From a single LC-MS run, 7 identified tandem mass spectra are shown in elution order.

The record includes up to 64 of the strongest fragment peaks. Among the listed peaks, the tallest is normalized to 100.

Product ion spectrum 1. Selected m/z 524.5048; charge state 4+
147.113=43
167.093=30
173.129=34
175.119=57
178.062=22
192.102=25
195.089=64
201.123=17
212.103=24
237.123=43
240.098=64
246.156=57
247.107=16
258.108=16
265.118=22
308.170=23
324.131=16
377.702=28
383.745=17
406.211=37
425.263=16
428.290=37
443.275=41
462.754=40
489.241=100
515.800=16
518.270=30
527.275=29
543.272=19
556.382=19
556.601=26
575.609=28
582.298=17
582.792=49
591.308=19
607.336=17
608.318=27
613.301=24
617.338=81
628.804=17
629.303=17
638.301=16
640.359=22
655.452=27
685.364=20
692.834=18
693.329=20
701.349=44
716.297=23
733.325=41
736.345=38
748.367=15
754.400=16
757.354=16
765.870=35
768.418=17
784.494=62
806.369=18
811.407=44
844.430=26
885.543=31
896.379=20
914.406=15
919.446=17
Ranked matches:
1) EQLGHEGYQEIGHKGGEAR (0.99)
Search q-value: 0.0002
Labelled peaks:
147.113=43 = none
167.093=30 = int. GH-CO
173.129=34 = none
175.119=57 = y1
178.062=22 = none
192.102=25 = none
195.089=64 = int. GH
201.123=17 = none
212.103=24 = none
237.123=43 = none
240.098=64 = b2-H2O
246.156=57 = y2
247.107=16 = none
258.108=16 = b2
265.118=22 = none
308.170=23 = int. LGH
324.131=16 = int. GHE
377.702=28 = y7²⁺
383.745=17 = none
406.211=37 = y8²⁺
425.263=16 = none
428.290=37 = none
443.275=41 = none
462.754=40 = y9²⁺
489.241=100 = y5
515.800=16 = none
518.270=30 = y10-H2O²⁺
527.275=29 = y10²⁺
543.272=19 = none
556.382=19 = none
556.601=26 = y15³⁺
575.609=28 = y16³⁺
582.298=17 = y11-H2O²⁺
582.792=49 = y11-NH3²⁺
591.308=19 = y11²⁺
607.336=17 = none
608.318=27 = none
613.301=24 = y17³⁺
617.338=81 = y6
628.804=17 = none
629.303=17 = none
638.301=16 = none
640.359=22 = none
655.452=27 = none
685.364=20 = none
692.834=18 = y13-NH3²⁺
693.329=20 = y13-NH3²⁺ M+1
701.349=44 = y13²⁺
716.297=23 = none
733.325=41 = b7-H2O
736.345=38 = none
748.367=15 = none
754.400=16 = y7
757.354=16 = y14-NH3²⁺
765.870=35 = y14²⁺
768.418=17 = none
784.494=62 = none
806.369=18 = none
811.407=44 = none
844.430=26 = none
885.543=31 = none
896.379=20 = none
914.406=15 = b8
919.446=17 = y17²⁺

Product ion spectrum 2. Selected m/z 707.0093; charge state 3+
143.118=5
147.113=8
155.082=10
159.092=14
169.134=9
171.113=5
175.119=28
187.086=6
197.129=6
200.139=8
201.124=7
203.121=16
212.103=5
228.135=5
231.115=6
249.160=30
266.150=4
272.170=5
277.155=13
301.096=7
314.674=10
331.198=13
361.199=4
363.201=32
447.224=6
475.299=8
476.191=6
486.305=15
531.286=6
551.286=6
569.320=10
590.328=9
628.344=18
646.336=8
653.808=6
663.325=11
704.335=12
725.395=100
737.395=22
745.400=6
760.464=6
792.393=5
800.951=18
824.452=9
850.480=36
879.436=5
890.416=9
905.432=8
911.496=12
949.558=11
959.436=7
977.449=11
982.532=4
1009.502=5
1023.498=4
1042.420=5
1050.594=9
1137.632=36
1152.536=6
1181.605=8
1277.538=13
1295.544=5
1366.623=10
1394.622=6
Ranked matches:
1) FIRDGDWSC(+57.02)ASVPPAVADR (0.99)
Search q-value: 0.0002
Labelled peaks:
143.118=5 = none
147.113=8 = none
155.082=10 = none
159.092=14 = immonium W
169.134=9 = none
171.113=5 = none
175.119=28 = y1
187.086=6 = none
197.129=6 = none
200.139=8 = none
201.124=7 = none
203.121=16 = none
212.103=5 = none
228.135=5 = none
231.115=6 = none
249.160=30 = none
266.150=4 = y5²⁺
272.170=5 = none
277.155=13 = none
301.096=7 = none
314.674=10 = y6²⁺
331.198=13 = none
361.199=4 = none
363.201=32 = y7²⁺
447.224=6 = none
475.299=8 = none
476.191=6 = none
486.305=15 = none
531.286=6 = y5
551.286=6 = int. PPAVAD
569.320=10 = none
590.328=9 = none
628.344=18 = y6
646.336=8 = none
653.808=6 = none
663.325=11 = none
704.335=12 = b6
725.395=100 = y7
737.395=22 = none
745.400=6 = none
760.464=6 = none
792.393=5 = none
800.951=18 = none
824.452=9 = none
850.480=36 = none
879.436=5 = none
890.416=9 = b7
905.432=8 = none
911.496=12 = y9
949.558=11 = none
959.436=7 = b8-H2O
977.449=11 = b8
982.532=4 = y10
1009.502=5 = none
1023.498=4 = none
1042.420=5 = none
1050.594=9 = none
1137.632=36 = none
1152.536=6 = none
1181.605=8 = none
1277.538=13 = b11-H2O
1295.544=5 = b11
1366.623=10 = a12
1394.622=6 = b12

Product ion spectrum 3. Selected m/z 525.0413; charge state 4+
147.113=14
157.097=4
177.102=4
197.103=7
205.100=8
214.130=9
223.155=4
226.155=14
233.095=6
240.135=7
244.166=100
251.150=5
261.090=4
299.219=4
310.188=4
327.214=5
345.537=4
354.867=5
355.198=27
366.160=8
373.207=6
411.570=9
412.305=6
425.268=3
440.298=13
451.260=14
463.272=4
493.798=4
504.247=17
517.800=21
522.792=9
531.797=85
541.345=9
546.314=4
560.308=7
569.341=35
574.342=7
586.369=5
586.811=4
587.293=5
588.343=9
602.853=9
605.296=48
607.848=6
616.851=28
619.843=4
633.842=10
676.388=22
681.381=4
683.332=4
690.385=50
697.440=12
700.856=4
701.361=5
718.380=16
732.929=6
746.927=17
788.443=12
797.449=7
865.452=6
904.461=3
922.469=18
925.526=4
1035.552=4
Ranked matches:
1) GRIIEKPMHIGFLTMEPK (0.99)
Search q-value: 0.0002
Labelled peaks:
147.113=14 = y1
157.097=4 = none
177.102=4 = none
197.103=7 = b2-NH3
205.100=8 = int. TM-CO
214.130=9 = b2
223.155=4 = int. HI-CO
226.155=14 = y2-H2O
233.095=6 = int. TM
240.135=7 = none
244.166=100 = y2
251.150=5 = int. HI
261.090=4 = int. ME
299.219=4 = a3
310.188=4 = b3-NH3
327.214=5 = b3
345.537=4 = none
354.867=5 = b9³⁺
355.198=27 = y3-H2O
366.160=8 = int. PMH
373.207=6 = y3
411.570=9 = b11³⁺
412.305=6 = a4
425.268=3 = none
440.298=13 = b4
451.260=14 = none
463.272=4 = b8²⁺
493.798=4 = none
504.247=17 = y4
517.800=21 = none
522.792=9 = b9-H2O²⁺
531.797=85 = b9²⁺
541.345=9 = a5
546.314=4 = none
560.308=7 = none
569.341=35 = b5
574.342=7 = none
586.369=5 = none
586.811=4 = y10²⁺
587.293=5 = none
588.343=9 = b10²⁺
602.853=9 = none
605.296=48 = y5
607.848=6 = b11-H2O²⁺
616.851=28 = b11²⁺
619.843=4 = none
633.842=10 = none
676.388=22 = none
681.381=4 = b12-H2O²⁺
683.332=4 = int. PMHIGF
690.385=50 = b12²⁺
697.440=12 = b6
700.856=4 = y12²⁺
701.361=5 = y12²⁺ M+1
718.380=16 = y6
732.929=6 = none
746.927=17 = b13²⁺
788.443=12 = b14-H2O²⁺
797.449=7 = b14²⁺
865.452=6 = y7
904.461=3 = y8-H2O
922.469=18 = y8
925.526=4 = b8
1035.552=4 = y9

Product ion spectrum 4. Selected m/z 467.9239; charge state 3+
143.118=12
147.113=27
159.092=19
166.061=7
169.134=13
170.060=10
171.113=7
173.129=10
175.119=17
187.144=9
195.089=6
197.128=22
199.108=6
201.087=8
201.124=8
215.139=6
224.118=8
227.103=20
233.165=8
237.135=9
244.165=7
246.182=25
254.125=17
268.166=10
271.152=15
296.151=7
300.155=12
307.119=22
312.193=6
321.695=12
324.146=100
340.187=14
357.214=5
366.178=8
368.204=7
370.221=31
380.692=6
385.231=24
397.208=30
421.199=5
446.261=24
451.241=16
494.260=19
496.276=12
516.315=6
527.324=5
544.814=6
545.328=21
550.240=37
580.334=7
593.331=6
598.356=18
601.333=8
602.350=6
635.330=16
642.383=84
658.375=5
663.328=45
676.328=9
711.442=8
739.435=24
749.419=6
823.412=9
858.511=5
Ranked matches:
1) WHPEIPPVAEVK (0.99)
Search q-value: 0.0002
Labelled peaks:
143.118=12 = int. VA-CO
147.113=27 = y1
159.092=19 = immonium W
166.061=7 = none
169.134=13 = int. PV-CO
170.060=10 = none
171.113=7 = int. VA
173.129=10 = none
175.119=17 = none
187.144=9 = none
195.089=6 = none
197.128=22 = int. PV
199.108=6 = int. PE-CO
201.087=8 = int. AE
201.124=8 = none
215.139=6 = none
224.118=8 = none
227.103=20 = int. PE
233.165=8 = none
237.135=9 = none
244.165=7 = none
246.182=25 = y2
254.125=17 = none
268.166=10 = int. PVA
271.152=15 = none
296.151=7 = a2
300.155=12 = int. VAE
307.119=22 = none
312.193=6 = none
321.695=12 = y6²⁺
324.146=100 = b2
340.187=14 = int. PEI
357.214=5 = y3-H2O
366.178=8 = none
368.204=7 = none
370.221=31 = y7²⁺
380.692=6 = b6²⁺
385.231=24 = none
397.208=30 = int. PVAE
421.199=5 = b3
446.261=24 = y4
451.241=16 = none
494.260=19 = int. PPVAE
496.276=12 = int. PVAEV
516.315=6 = none
527.324=5 = y5-H2O
544.814=6 = none
545.328=21 = y5
550.240=37 = b4
580.334=7 = none
593.331=6 = int. PPVAEV
598.356=18 = none
601.333=8 = none
602.350=6 = none
635.330=16 = a5
642.383=84 = y6
658.375=5 = none
663.328=45 = b5
676.328=9 = none
711.442=8 = none
739.435=24 = y7
749.419=6 = none
823.412=9 = none
858.511=5 = none

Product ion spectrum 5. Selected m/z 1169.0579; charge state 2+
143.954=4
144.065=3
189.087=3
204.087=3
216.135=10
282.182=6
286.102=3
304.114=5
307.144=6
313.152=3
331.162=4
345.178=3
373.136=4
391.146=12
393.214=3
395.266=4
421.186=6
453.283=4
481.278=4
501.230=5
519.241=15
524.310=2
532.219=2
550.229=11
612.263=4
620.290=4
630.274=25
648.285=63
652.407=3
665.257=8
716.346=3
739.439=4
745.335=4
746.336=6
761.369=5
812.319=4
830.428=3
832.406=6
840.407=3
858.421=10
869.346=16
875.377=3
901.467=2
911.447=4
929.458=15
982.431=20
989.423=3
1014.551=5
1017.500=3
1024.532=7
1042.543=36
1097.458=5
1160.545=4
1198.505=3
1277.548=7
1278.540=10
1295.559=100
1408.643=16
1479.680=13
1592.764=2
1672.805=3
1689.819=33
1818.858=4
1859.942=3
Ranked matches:
1) TSDSKEPIAIPTDLGFDENC(+57.02)K (0.99)
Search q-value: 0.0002
Labelled peaks:
143.954=4 = none
144.065=3 = none
189.087=3 = b2
204.087=3 = none
216.135=10 = int. SK
282.182=6 = int. PIA
286.102=3 = b3-H2O
304.114=5 = b3
307.144=6 = y2
313.152=3 = int. DSK-H2O
331.162=4 = int. DSK
345.178=3 = int. SKE
373.136=4 = b4-H2O
391.146=12 = b4
393.214=3 = none
395.266=4 = int. PIAI
421.186=6 = y3
453.283=4 = none
481.278=4 = none
501.230=5 = b5-H2O
519.241=15 = b5
524.310=2 = none
532.219=2 = y4-H2O
550.229=11 = y4
612.263=4 = none
620.290=4 = a6
630.274=25 = b6-H2O
648.285=63 = b6
652.407=3 = none
665.257=8 = y5
716.346=3 = none
739.439=4 = none
745.335=4 = b7
746.336=6 = none
761.369=5 = none
812.319=4 = y6
830.428=3 = a8
832.406=6 = none
840.407=3 = b8-H2O
858.421=10 = b8
869.346=16 = y7
875.377=3 = none
901.467=2 = a9
911.447=4 = b9-H2O
929.458=15 = b9
982.431=20 = y8
989.423=3 = none
1014.551=5 = a10
1017.500=3 = y18²⁺
1024.532=7 = b10-H2O
1042.543=36 = b10
1097.458=5 = y9
1160.545=4 = prec-NH3²⁺
1198.505=3 = y10
1277.548=7 = y11-H2O
1278.540=10 = y11-NH3
1295.559=100 = y11
1408.643=16 = y12
1479.680=13 = y13
1592.764=2 = y14
1672.805=3 = none
1689.819=33 = y15
1818.858=4 = y16
1859.942=3 = none

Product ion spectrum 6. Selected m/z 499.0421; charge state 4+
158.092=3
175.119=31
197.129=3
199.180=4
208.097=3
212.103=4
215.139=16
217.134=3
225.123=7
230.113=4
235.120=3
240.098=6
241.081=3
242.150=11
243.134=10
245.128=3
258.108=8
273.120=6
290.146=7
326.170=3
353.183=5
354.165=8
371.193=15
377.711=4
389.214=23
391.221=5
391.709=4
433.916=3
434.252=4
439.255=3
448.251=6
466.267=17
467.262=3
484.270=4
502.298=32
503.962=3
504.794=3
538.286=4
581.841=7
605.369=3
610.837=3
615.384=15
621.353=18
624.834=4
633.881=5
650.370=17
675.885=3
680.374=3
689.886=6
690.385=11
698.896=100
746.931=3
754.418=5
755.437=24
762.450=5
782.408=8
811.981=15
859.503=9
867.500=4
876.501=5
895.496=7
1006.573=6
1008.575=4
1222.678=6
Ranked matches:
1) IQEILPHRFPFLLVDR (0.99)
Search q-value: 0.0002
Labelled peaks:
158.092=3 = y1-NH3
175.119=31 = y1
197.129=3 = none
199.180=4 = none
208.097=3 = none
212.103=4 = none
215.139=16 = int. EI-CO
217.134=3 = int. FP-CO
225.123=7 = b2-NH3
230.113=4 = int. QE-CO
235.120=3 = int. PH
240.098=6 = int. QE-H2O
241.081=3 = none
242.150=11 = b2
243.134=10 = int. EI
245.128=3 = int. FP
258.108=8 = int. QE
273.120=6 = y2-NH3
290.146=7 = y2
326.170=3 = none
353.183=5 = b3-H2O
354.165=8 = b3-NH3
371.193=15 = b3
377.711=4 = none
389.214=23 = y3
391.221=5 = int. PHR
391.709=4 = none
433.916=3 = y10³⁺
434.252=4 = none
439.255=3 = none
448.251=6 = none
466.267=17 = y11³⁺
467.262=3 = none
484.270=4 = none
502.298=32 = y4
503.962=3 = y12³⁺
504.794=3 = none
538.286=4 = int. PHRF
581.841=7 = y9²⁺
605.369=3 = none
610.837=3 = none
615.384=15 = y5
621.353=18 = none
624.834=4 = none
633.881=5 = none
650.370=17 = y10²⁺
675.885=3 = none
680.374=3 = none
689.886=6 = b11²⁺
690.385=11 = y11-NH3²⁺
698.896=100 = y11²⁺
746.931=3 = y12-NH3²⁺
754.418=5 = none
755.437=24 = y12²⁺
762.450=5 = y6
782.408=8 = int. PHRFPF
811.981=15 = y13²⁺
859.503=9 = y7
867.500=4 = y14-H2O²⁺
876.501=5 = y14²⁺
895.496=7 = none
1006.573=6 = y8
1008.575=4 = none
1222.678=6 = none

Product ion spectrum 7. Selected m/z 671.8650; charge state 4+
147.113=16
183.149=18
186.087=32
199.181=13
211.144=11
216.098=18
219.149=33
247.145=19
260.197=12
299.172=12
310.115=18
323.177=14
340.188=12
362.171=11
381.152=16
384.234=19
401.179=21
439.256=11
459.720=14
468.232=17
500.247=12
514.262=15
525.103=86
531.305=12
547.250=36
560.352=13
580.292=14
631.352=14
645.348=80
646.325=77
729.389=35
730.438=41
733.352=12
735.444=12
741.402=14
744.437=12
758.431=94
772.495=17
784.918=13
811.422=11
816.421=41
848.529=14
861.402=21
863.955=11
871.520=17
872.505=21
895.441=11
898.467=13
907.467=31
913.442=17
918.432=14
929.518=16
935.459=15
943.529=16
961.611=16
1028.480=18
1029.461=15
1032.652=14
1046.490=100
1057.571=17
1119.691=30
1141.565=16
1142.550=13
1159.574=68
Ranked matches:
1) RVQFNIISGTSMAC(+57.02)PHISGIAALIK (0.99)
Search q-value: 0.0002
Labelled peaks:
147.113=16 = y1
183.149=18 = none
186.087=32 = none
199.181=13 = none
211.144=11 = none
216.098=18 = none
219.149=33 = none
247.145=19 = none
260.197=12 = y2
299.172=12 = none
310.115=18 = none
323.177=14 = b5²⁺
340.188=12 = none
362.171=11 = none
381.152=16 = none
384.234=19 = b3
401.179=21 = none
439.256=11 = none
459.720=14 = none
468.232=17 = none
500.247=12 = none
514.262=15 = none
525.103=86 = none
531.305=12 = b4
547.250=36 = none
560.352=13 = y11²⁺
580.292=14 = none
631.352=14 = none
645.348=80 = b5
646.325=77 = none
729.389=35 = none
730.438=41 = a6
733.352=12 = none
735.444=12 = none
741.402=14 = y14²⁺
744.437=12 = none
758.431=94 = b6
772.495=17 = y8
784.918=13 = y15²⁺
811.422=11 = none
816.421=41 = none
848.529=14 = none
861.402=21 = none
863.955=11 = y17²⁺
871.520=17 = b7
872.505=21 = none
895.441=11 = none
898.467=13 = y18-H2O²⁺
907.467=31 = y18²⁺
913.442=17 = none
918.432=14 = none
929.518=16 = none
935.459=15 = none
943.529=16 = none
961.611=16 = none
1028.480=18 = none
1029.461=15 = none
1032.652=14 = none
1046.490=100 = none
1057.571=17 = none
1119.691=30 = y11
1141.565=16 = none
1142.550=13 = none
1159.574=68 = none

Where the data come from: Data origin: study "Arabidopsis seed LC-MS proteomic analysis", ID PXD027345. Sample organism: Arabidopsis thaliana. The study follows total protein levels in Arabidopsis seeds at five physiological stages of germination: dry seed and 6, 26, 48 and 72 hours after imbibition, each in three biological replicates. The proteome was compared with total and polysome-associated mRNA from the same extracts to test whether changes in polysome association precede changes in protein abundance. Sample details: strain: Columbia-0; material: germinating seeds; genotype: wild type; extract: total protein, chloroform/methanol precipitation, tryptic digest. The peptides result from digestion with trypsin. Mass spectrometer: Q Exactive HF. Fragmentation method: HCD.